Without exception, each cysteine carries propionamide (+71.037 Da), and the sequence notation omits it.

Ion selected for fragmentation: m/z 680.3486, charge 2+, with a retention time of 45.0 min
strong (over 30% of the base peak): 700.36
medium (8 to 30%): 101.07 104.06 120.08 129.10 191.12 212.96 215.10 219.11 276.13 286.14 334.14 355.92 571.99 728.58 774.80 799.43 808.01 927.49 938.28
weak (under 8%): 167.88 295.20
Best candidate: VDAFQVPQEAQK
Certainty: highly likely, 90%
PTMs: none
Chemical formula: C60H94N16O20
Precursor error: -0.3 ppm
Bond coverage: 5 of 11
Measured neutral mass: 1358.683 Da
Peak identities: 101.07 immonium Q, 120.08 immonium F, 129.10 y1-18, 191.12 internal-AF-28, 215.10 b2, 219.11 internal-AF, 276.13 internal-FQ, 286.14 b3, 334.14 internal-DAF, 700.36 y6, 799.43 y7, 927.49 y8

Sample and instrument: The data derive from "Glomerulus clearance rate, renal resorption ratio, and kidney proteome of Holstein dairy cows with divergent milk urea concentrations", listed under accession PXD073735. The sample originates from Bos taurus. Conditions of this sample: strain: German Holstein; material: kidney cortex and medulla; medium: total mixed ration, 15% crude protein. Protein cleavage by trypsin. Instrument = Q Exactive HF.